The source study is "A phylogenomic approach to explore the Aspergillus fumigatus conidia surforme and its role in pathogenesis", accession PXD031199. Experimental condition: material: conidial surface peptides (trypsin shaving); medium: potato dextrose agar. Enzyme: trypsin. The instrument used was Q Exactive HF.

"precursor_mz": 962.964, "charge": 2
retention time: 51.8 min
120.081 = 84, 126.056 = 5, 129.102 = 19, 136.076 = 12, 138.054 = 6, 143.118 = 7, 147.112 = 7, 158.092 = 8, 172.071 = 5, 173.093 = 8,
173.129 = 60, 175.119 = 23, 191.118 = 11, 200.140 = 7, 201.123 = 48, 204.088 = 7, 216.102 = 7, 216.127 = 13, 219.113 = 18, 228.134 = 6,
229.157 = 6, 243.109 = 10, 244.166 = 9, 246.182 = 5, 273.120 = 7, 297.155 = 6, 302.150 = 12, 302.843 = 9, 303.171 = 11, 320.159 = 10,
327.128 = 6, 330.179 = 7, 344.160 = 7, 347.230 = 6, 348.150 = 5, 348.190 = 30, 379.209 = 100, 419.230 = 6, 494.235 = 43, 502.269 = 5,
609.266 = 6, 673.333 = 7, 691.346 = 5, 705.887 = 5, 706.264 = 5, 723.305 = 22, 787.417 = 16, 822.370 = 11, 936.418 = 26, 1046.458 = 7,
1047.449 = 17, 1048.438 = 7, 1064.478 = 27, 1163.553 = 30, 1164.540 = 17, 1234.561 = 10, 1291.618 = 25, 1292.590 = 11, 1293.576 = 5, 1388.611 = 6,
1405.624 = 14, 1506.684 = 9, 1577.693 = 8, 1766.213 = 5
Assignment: SIFATNGAVQNVNDDGFR
Confidence in the match: near certain, 99%
Mods: none
Calculated monoisotopic mass: 1923.9075 Da
Share of listed intensity explained: 76%
Cleavages seen: 15 of 17
Order not shown by the fragments: S1-I2, G16-F17
Fragment matches:
175.119: y_1
379.209: y_3
494.235: y_4
609.266: y_5
723.305: y_6
822.370: y_7
936.418: y_8
1064.478: y_9
1163.553: y_10
1234.561: y_11
1291.618: y_12
1405.624: y_13
1506.684: y_14
201.123: b_2
348.190: b_3
419.230: b_4
691.346: b_7
158.092: y_1-NH3
1046.458: y_9-H2O
1047.449: y_9-NH3
1388.611: y_13-NH3
330.179: b_3-H2O
502.269: b_5-H2O
673.333: b_7-H2O
173.129: a_2
172.071: internal-NG
173.093: internal-AT
191.118: internal-FA-CO
200.140: internal-VQ-CO
219.113: internal-FA
228.134: internal-VQ
243.109: internal-QN
273.120: internal-TNG
302.150: internal-FAT-H2O
320.159: internal-FAT
120.081: imm F